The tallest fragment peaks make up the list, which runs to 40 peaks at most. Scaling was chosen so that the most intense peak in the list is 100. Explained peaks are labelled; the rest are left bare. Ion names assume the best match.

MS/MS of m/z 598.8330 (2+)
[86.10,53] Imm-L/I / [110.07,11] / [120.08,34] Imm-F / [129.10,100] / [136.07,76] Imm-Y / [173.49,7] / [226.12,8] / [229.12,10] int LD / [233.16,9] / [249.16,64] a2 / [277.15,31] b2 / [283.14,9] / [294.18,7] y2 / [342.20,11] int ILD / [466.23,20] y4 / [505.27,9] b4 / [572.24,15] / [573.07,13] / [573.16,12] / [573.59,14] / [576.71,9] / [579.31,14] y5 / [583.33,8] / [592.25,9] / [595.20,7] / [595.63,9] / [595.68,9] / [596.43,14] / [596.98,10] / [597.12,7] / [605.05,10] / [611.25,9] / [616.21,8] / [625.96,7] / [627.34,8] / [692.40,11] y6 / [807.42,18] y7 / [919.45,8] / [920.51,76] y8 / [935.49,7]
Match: YILDIIGDKF
Chance of being right: 0.99
Calculated mass: 1195.6489 Da; Precursor error: +2.1 ppm; Intensity explained: 56%; Cleavages seen: 6 of 9; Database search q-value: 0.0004; Source protein: Probable JmjC domain-containing histone demethylation protein 2C (JMJD1C, Q15652); Residues: 1804-1813; Order taken from the database: Y1-I2, G7-D8, K9-F10

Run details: The biological material was derived from Homo sapiens. Recorded for this sample: run type: fraction series; strain: SK-N-MC expressing HLA-A*02:01; material: cells; health: Ewing sarcoma; treatment: interferon gamma; dose: 100 IU/mL; time: 24 h; extract: HLA class I peptides (bb7.2 immunoprecipitation); fraction: 8. Data were acquired on peptides that had not been treated with a protease. Instrument: Orbitrap Fusion, HCD.